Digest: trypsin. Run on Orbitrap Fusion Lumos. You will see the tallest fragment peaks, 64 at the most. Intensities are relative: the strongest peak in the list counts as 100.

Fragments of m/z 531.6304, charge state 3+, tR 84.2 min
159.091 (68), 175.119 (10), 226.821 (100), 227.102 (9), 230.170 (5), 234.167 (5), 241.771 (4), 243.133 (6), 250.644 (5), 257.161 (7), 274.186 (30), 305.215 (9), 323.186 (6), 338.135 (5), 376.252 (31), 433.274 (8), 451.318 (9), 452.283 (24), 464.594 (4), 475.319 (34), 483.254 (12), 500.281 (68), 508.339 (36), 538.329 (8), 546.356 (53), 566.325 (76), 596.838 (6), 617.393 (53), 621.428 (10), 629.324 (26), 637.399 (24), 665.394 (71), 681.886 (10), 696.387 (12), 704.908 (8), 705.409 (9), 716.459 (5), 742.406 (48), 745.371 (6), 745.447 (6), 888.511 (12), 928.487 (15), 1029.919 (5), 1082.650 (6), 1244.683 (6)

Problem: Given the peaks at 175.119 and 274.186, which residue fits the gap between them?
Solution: The distance between the peaks is 99.067, which fits the residue mass of valine (V), 99.068.

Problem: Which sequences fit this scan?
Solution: [TMTpro]-FNVWLEPEVR
Confidence: almost certain, 99%
Runners-up: n/a

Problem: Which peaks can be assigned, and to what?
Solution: 159.091 = Imm-W | 175.119 = y(1)+ | 227.102 = internal EP | 243.133 = internal LE | 250.644 = y(4)++ | 257.161 = y(2)-NH3+ | 274.186 = y(2)+ | 305.215 = tag ion | 452.283 = b(1)+ | 483.254 = y(4)-NH3+ | 500.281 = y(4)+ | 538.329 = a(2)+ | 566.325 = b(2)+ | 629.324 = y(5)+ | 637.399 = a(3)+ | 665.394 = b(3)+ | 742.406 = y(6)+ | 928.487 = y(7)+

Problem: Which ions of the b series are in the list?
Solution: b1, b2 and b3.

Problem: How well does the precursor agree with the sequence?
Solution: From the calculated m/z, 531.6300, an error of +0.7 ppm follows.

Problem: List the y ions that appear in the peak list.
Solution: y1, y2, y4, y5, y6 and y7.